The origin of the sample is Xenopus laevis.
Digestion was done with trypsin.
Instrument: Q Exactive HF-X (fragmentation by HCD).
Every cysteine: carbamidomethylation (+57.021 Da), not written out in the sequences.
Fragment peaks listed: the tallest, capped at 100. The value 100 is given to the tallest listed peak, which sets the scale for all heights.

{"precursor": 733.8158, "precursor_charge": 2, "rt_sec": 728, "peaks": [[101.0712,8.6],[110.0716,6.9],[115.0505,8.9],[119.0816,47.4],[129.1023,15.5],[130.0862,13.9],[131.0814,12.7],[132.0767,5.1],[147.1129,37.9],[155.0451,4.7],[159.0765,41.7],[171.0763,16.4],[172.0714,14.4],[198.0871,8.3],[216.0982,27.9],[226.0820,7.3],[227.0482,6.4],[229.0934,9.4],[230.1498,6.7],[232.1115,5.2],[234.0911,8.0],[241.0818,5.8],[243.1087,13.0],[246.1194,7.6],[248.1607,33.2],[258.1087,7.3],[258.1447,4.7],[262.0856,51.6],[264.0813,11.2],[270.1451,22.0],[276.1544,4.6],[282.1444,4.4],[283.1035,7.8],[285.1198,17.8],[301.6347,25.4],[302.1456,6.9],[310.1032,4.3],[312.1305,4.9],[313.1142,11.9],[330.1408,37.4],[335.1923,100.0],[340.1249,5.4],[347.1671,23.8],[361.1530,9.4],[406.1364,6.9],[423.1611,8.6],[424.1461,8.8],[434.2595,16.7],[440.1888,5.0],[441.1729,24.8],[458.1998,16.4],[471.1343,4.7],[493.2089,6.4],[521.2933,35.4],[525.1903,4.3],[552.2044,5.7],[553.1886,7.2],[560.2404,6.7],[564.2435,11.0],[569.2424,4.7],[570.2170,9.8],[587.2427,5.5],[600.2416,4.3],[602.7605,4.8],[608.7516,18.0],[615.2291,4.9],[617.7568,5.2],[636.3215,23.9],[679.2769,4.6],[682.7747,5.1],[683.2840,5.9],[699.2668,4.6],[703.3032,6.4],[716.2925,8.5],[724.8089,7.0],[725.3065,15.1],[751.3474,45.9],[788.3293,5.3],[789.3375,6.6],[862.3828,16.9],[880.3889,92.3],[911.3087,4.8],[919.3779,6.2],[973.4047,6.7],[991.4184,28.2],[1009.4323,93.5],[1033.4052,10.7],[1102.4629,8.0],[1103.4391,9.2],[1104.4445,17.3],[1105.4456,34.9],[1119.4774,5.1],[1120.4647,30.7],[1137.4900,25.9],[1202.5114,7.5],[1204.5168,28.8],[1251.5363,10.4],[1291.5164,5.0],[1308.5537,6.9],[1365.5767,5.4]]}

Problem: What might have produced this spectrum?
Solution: TGGNQEEDDSVSTK
Confidence: 99%
Alternatives: none

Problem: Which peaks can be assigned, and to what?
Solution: y1 = 147.1129, y2 = 248.1607, y3 = 335.1923, y4 = 434.2595, y5 = 521.2933, y6 = 636.3215, y7 = 751.3474, y8 = 880.3889, y9 = 1009.4323, y10 = 1137.4900, y11 = 1251.5363, y12 = 1308.5537, y13 = 1365.5767, b2 = 159.0765, b3 = 216.0982, b4 = 330.1408, b5 = 458.1998, b6 = 587.2427, y1-H2O = 129.1023, y1-NH3 = 130.0862, y2-H2O = 230.1498, y8-H2O = 862.3828, y9-H2O = 991.4184, y10-H2O = 1119.4774, y10-NH3 = 1120.4647, y10-H2O++ = 560.2404, y11-NH3++ = 617.7568, b3-H2O = 198.0871, b4-H2O = 312.1305, b4-NH3 = 313.1142, b5-H2O = 440.1888, b5-NH3 = 441.1729, b6-NH3 = 570.2170, a2 = 131.0814, a4 = 302.1456, precursor-H2O++ = 724.8089, precursor-NH3++ = 725.3065, internal GG = 115.0505, internal GN = 172.0714, internal GGN = 229.0934, internal NQ = 243.1087, internal QE = 258.1087, Imm-Q = 101.0712

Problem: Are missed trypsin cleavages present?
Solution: Count: 0.

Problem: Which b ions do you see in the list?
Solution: b2, b3, b4, b5 and b6.

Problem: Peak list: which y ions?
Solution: y1, y2, y3, y4, y5, y6, y7, y8, y9, y10, y11, y12 and y13.

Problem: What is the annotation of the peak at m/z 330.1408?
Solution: At m/z 330.1408: b4, corresponding to the first 4 residues (TGGN), charge 1+.